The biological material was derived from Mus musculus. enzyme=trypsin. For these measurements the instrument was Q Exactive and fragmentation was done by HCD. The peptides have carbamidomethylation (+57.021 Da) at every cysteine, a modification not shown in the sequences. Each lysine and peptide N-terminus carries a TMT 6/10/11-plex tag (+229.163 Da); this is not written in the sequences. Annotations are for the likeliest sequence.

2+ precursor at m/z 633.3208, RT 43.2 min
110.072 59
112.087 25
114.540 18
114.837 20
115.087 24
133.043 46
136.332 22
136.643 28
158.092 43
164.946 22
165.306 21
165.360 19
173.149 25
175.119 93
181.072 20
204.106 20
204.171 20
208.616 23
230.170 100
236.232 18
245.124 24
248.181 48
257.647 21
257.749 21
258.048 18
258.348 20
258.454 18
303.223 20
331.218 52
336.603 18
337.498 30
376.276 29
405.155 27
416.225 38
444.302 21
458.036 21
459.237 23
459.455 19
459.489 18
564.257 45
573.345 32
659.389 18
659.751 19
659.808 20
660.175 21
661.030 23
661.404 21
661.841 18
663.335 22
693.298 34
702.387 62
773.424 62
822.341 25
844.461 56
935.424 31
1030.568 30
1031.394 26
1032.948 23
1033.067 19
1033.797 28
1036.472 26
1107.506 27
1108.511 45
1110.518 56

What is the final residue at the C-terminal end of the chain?
R = arginine.

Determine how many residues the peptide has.
It has 9 residues.

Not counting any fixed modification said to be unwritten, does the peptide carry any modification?
No, none to report.

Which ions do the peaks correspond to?
  112.09 imm(R-NH3)
  133.04 imm(C(cam))
  158.09 y1-NH3
  175.12 y1
  230.17 cleaved tag
  245.12 y2-NH3
  303.22 a1
  331.22 b1
  405.16 y3-NH3
  444.30 b2
  564.26 y5
  573.35 b3
  693.30 y6
  702.39 b4
  773.42 b5
  822.34 y7
  844.46 b6
  935.42 y8

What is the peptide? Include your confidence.
TIEEAACSR
Confidence in the match: 99%
Close rivals: none found

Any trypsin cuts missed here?
Zero.

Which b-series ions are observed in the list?
b1, b2, b3, b4, b5 and b6.